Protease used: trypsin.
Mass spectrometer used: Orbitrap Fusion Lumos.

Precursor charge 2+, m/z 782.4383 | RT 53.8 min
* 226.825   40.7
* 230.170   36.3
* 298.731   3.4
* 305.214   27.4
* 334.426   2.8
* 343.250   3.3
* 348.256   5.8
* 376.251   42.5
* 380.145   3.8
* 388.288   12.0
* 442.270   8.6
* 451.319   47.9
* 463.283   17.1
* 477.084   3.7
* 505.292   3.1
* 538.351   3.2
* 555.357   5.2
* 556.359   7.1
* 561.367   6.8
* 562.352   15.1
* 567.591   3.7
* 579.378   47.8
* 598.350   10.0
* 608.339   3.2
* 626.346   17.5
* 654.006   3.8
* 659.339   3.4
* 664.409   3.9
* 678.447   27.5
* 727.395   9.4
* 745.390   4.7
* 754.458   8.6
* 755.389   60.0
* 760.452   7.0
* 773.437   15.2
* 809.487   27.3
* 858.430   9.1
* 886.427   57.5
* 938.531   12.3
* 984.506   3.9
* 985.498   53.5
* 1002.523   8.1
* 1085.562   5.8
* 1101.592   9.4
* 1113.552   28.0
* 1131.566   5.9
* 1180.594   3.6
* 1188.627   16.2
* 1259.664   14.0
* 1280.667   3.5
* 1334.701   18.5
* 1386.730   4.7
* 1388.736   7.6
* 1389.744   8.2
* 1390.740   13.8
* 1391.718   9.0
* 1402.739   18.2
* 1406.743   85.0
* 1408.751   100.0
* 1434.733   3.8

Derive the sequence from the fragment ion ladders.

Precursor (2+) at m/z 782.4383: neutral mass 1562.862 Da.

The y series goes from the C-terminus, and its starting value is water plus a proton (19.018):
y1 451.319: +432.301 = K(+304.21)
y2 579.378: +128.059 = Q
y3 678.447: +99.069 = V
y4 809.487: +131.040 = M
y5 938.531: +129.044 = E
y6 1101.592: +163.061 = Y
y7 1188.627: +87.035 = S
Remainder from the last y ion to MH+: 375.24 = A with the terminal +304.21

Series: b; read from: N-terminus; start: a proton (1.007):
b1 376.251: +375.244 = A with the terminal +304.21
b2 463.283: +87.032 = S
b3 626.346: +163.063 = Y
b4 755.389: +129.043 = E
b5 886.427: +131.038 = M
b6 985.498: +99.071 = V
b7 1113.552: +128.054 = Q
Delta (MH+ - H2O - last b): 432.31 = K(+304.21)

Matched to (tmtpro)-ASYEMVQK(tmtpro), 1562.862 Da calc.

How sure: secure
Matched peaks: cleaved tag 305.21, a1 348.26, b1 376.25, internal SYE 380.15, y1 451.32, b2 463.28, y2-H2O 561.37, y2-NH3 562.35, y2 579.38, a3 598.35, b3-H2O 608.34, b3 626.35, y3 678.45, a4 727.40, b4 755.39, parent-H2O(2+) 773.44, y4 809.49, a5 858.43, b5 886.43, y5 938.53, b6 985.50, a7 1085.56, y6 1101.59, b7 1113.55, y7 1188.63